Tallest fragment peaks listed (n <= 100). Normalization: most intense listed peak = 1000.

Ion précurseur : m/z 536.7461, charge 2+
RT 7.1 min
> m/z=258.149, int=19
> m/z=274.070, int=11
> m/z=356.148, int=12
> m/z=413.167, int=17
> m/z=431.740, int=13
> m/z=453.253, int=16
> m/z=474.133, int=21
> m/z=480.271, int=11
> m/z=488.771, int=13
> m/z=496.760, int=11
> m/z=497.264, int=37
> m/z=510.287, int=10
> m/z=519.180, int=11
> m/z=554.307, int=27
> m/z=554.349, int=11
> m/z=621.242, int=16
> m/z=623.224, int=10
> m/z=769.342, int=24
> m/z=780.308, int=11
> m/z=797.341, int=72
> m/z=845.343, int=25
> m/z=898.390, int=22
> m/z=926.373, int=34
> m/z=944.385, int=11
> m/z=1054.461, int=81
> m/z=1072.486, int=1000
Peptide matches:
1. RAPQTY[Phospho]EK - strong, 90%
Molecular formula: C43H70N13O17P | Calculated monoisotopic mass: 1071.4750 Da | Precursor error: +2.4 ppm | Matched intensity: 80% | Bond coverage: 5 of 7 | Protein match: AT-rich interactive domain-containing protein 1B (ARID1B, Q8NFD5) | Position in protein: 2060-2067 | Species: Homo sapiens | Measured neutral mass: 1071.478 Da
Peak assignments: 519.180 y3 | 845.343 y6 | 453.253 b4 | 554.307 b5 | 797.341 b6 | 926.373 b7 | 258.149 y2-H2O | 780.308 b6-NH3 | 769.342 a6 | 1072.486 parent

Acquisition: The origin of the sample is Homo sapiens. The enzyme used for digestion was trypsin.